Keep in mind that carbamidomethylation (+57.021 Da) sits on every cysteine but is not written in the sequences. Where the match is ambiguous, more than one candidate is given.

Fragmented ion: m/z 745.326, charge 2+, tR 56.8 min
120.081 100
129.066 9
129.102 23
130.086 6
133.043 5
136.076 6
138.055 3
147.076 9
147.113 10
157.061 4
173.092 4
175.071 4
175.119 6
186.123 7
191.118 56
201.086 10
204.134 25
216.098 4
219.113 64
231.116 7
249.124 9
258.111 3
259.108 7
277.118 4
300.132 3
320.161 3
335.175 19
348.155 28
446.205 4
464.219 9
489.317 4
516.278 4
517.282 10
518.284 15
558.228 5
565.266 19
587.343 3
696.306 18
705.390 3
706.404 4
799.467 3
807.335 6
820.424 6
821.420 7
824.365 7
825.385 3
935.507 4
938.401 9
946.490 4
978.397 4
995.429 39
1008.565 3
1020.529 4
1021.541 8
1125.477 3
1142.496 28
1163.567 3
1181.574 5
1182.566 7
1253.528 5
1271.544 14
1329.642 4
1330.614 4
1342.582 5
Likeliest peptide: FAEFGNQMTEMGK 99%
Mods: none
Elemental formula: C64H96N16O21S2
Matched intensity: 76%
Backbone bonds with an ion: 12 of 12
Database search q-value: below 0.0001
Taxon: Dicentrarchus labrax
Order taken from the database: none
Marked peaks:
147.113: y1 +K
204.134: y2 +G
335.175: y3 +M
464.219: y4 +E
565.266: y5 +T
696.306: y6 +M
824.365: y7 +Q
938.401: y8 +N
995.429: y9 +G
1142.496: y10 +F
1271.544: y11 +E
1342.582: y12 +A
219.113: b2 +FA
348.155: b3 +E
129.102: y1-H2O
130.086: y1-NH3
186.123: y2-H2O
446.205: y4-H2O
807.335: y7-NH3
978.397: y9-NH3
1125.477: y10-NH3
1253.528: y11-H2O
191.118: a2
320.161: a3
173.092: int. AE-CO
201.086: int. AE
249.124: int. EF-CO
259.108: int. EF-H2O
277.118: int. EF
300.132: int. GNQ
120.081: immonium F

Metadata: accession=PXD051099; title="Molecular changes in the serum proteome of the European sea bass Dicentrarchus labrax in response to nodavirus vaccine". Organism of origin: Dicentrarchus labrax. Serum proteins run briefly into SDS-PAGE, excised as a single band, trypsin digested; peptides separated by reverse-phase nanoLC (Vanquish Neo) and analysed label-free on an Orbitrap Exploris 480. Digestion of the proteins employed trypsin. The instrument used was Orbitrap Exploris 480.